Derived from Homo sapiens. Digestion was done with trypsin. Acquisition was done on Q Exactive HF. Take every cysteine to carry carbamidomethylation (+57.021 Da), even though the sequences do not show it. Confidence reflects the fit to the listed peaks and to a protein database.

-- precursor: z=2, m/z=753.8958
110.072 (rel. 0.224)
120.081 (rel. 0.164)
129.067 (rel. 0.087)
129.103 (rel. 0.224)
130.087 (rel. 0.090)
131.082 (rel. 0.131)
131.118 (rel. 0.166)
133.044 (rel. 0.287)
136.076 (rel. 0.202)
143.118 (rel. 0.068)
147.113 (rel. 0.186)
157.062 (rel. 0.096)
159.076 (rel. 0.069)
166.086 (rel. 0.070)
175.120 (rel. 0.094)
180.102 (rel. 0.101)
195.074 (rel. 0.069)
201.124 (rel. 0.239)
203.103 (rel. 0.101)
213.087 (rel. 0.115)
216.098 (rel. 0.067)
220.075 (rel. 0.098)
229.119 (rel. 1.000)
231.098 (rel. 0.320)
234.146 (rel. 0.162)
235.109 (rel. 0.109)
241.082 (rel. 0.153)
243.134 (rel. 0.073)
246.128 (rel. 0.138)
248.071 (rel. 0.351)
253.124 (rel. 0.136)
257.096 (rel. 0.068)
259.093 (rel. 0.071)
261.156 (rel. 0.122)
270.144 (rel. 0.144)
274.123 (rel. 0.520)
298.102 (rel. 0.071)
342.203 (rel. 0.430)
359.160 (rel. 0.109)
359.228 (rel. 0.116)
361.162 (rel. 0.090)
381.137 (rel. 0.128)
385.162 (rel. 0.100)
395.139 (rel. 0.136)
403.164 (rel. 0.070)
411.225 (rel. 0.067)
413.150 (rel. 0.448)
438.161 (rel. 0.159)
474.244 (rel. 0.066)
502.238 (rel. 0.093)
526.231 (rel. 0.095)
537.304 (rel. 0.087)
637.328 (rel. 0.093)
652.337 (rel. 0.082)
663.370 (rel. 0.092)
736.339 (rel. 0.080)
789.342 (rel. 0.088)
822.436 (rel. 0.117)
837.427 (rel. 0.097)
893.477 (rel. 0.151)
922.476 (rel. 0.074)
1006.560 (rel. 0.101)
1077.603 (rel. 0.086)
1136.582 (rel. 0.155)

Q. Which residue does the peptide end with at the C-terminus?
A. Lysine, K.

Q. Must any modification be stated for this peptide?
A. None to report.

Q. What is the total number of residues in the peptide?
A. The peptide is 14 residues long.

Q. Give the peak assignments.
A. y1 147.113, y2 261.156, y4 537.304, y5 652.337, y7 822.436, y8 893.477, y9 1006.560, y10 1077.603, b2 231.098, b3 359.160, y1-H2O 129.103, y1-NH3 130.087, b2-H2O 213.087, a2 203.103, Imm-Y 136.076

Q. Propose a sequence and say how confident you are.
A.
#1 TEQAALAAVDYINK - 99%

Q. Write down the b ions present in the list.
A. b2 and b3.

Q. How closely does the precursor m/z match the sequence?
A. The expected m/z is 753.8936, making the error +3.0 ppm.